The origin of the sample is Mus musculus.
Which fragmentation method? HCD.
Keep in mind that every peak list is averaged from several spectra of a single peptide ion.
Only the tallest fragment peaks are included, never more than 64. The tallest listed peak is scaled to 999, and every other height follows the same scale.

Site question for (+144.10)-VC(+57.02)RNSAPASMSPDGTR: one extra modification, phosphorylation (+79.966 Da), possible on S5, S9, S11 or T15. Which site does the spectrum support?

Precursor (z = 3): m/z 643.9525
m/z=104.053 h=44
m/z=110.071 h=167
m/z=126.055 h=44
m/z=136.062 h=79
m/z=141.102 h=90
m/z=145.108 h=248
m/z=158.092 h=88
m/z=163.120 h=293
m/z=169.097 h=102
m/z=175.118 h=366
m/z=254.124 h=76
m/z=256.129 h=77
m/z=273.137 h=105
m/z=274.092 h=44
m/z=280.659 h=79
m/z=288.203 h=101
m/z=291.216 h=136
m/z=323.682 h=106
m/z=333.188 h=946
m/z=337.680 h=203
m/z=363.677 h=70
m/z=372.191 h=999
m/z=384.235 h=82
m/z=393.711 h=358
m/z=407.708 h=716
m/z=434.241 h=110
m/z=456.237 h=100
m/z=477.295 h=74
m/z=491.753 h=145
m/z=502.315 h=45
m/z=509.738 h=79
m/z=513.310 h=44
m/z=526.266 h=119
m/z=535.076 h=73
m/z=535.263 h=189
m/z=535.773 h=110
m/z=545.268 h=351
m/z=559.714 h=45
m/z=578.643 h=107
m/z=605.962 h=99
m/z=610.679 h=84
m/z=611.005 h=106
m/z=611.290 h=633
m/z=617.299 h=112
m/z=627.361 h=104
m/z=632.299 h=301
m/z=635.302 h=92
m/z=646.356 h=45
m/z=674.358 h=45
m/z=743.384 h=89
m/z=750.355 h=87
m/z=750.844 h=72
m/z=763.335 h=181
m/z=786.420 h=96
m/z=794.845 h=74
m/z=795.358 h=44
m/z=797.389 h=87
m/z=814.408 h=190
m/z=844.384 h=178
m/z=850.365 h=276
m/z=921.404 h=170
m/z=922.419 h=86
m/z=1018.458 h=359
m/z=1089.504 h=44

The location is S5: (+144.10)-VC(+57.02)RNS(+79.97)APASMSPDGTR. Placement on S5 fits y8 at 850.365, y9 at 921.404 and y10 at 1018.458; placement on S9 does not. When tested against y6 at 632.299, y8 at 850.365 and y10 at 1018.458, the placement at S5 holds and the placement at S11 does not. The fragment evidence, y3 at 333.188, y5 at 545.268 and y10 at 1018.458, agrees with S5 but not with T15.

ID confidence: 0.99
Marked peaks:
* 104.053 = immonium M
* 141.102 = internal-AP-CO
* 145.108 = cleaved tag
* 158.092 = y1-NH3
* 169.097 = internal-AP
* 175.118 = y1
* 256.129 = internal-PAS
* 273.137 = y5²⁺
* 280.659 = b3²⁺
* 333.188 = y3
* 337.680 = b4²⁺
* 372.191 = b5-H3PO4²⁺
* 407.708 = b6-H3PO4²⁺
* 456.237 = b7-H3PO4²⁺
* 491.753 = b8-H3PO4²⁺
* 509.738 = y10²⁺
* 535.263 = b9-H3PO4²⁺
* 535.773 = b9-H3PO4²⁺ M+1
* 545.268 = y5
* 611.290 = p-H3PO4³⁺
* 632.299 = y6
* 646.356 = a4
* 674.358 = b4
* 743.384 = b5-H3PO4
* 750.355 = b13-H3PO4²⁺
* 750.844 = b13-H3PO4²⁺ M+1
* 763.335 = y7
* 794.845 = y15-H3PO4²⁺
* 795.358 = y15-H3PO4²⁺ M+1
* 814.408 = b6-H3PO4
* 850.365 = y8
* 921.404 = y9
* 922.419 = y9 M+1
* 1018.458 = y10
* 1089.504 = y11